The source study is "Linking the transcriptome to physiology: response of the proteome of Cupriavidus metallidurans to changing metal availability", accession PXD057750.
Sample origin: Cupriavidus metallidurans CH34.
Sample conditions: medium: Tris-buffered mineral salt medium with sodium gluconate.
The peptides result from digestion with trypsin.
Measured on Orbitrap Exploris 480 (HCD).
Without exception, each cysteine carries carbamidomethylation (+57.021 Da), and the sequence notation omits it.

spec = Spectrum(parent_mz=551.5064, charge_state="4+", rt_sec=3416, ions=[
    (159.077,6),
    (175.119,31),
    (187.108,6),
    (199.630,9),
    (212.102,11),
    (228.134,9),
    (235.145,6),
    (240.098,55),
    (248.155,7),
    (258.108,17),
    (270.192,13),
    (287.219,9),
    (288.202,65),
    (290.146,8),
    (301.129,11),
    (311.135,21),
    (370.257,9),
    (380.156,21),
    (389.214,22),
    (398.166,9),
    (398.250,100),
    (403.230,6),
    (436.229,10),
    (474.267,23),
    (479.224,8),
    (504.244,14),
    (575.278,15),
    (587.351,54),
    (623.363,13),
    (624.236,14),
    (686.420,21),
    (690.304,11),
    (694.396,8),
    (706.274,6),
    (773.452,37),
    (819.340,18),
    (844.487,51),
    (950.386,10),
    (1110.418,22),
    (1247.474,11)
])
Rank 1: RLQPAGAVYHCMEDADVDR
Reliability: 0.99
Elemental formula: C91H143N29O31S2 | Monoisotopic mass: 2201.9946 Da | Precursor mass error: +0.8 ppm | Matched intensity: 44% | Bond coverage: 15 of 18 | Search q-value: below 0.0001 | Precursor neutral mass: 2201.996 Da | Order not shown by the fragments: R1-L2, A5-G6, V8-Y9
Matched peaks: 175.119 (y1) | 199.630 (b3^2) | 228.134 (internal-GAV) | 248.155 (b4^2) | 270.192 (b2) | 290.146 (y2) | 301.129 (internal-YH) | 370.257 (a3) | 389.214 (y3) | 398.250 (b3) | 504.244 (y4) | 575.278 (y5) | 623.363 (b6) | 624.236 (y10^2) | 690.304 (y6) | 694.396 (b7) | 819.340 (y7) | 950.386 (y8) | 1110.418 (y9) | 1247.474 (y10)
Probably co-isolated: EQASVIADIR, charge 2, m/z 551.30; its peaks: 258.108 (b2) | 288.202 (y2) | 403.230 (y3) | 474.267 (y4) | 587.351 (y5) | 686.420 (y6) | 773.452 (y7) | 844.487 (y8)